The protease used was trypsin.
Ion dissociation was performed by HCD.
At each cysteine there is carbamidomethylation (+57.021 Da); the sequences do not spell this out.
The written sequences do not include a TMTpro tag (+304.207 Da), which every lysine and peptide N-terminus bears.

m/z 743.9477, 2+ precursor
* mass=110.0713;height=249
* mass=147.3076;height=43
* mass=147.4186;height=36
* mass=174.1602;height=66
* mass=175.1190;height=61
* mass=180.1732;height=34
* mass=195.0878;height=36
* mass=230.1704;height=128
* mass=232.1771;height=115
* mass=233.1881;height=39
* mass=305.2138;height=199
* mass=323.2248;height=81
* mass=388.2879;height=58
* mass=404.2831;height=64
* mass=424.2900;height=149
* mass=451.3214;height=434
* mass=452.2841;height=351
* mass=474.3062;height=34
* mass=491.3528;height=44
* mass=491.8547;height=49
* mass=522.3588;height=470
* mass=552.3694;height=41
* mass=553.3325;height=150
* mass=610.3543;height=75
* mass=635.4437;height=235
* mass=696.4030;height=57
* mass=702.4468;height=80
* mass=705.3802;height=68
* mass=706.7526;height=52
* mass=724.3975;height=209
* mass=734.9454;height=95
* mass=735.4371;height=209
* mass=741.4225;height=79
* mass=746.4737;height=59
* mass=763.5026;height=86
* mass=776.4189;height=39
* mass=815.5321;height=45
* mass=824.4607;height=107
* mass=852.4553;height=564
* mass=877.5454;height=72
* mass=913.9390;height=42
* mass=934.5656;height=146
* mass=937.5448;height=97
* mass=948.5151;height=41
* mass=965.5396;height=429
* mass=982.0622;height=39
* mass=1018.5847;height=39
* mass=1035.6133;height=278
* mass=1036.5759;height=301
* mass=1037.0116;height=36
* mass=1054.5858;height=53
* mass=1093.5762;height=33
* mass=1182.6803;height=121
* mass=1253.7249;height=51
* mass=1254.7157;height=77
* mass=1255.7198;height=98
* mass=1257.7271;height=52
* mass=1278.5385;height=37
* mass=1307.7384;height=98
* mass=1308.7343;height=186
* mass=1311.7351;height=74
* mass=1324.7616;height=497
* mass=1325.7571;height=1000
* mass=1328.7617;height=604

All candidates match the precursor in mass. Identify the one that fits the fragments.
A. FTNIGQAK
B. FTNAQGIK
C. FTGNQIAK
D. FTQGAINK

Final answer: C, FTGNQIAK. Matched b and y ions: 8 for A, 6 for B, 14 for C and 6 for D.

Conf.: 0.99
Peak labels: y1 (451.3214), y2 (522.3588), y3 (635.4437), y4 (763.5026), y5 (877.5454), y6 (934.5656), y7 (1035.6133), b1 (452.2841), b2 (553.3325), b3 (610.3543), b4 (724.3975), b5 (852.4553), b6 (965.5396), b7 (1036.5759), y4-NH3 (746.4737), y7-NH3 (1018.5847), b6-NH3 (948.5151), a1 (424.2900), a4 (696.4030), a5 (824.4607), a6 (937.5448), precursor-H2O++ (734.9454), precursor-NH3++ (735.4371), whole tag (305.2138)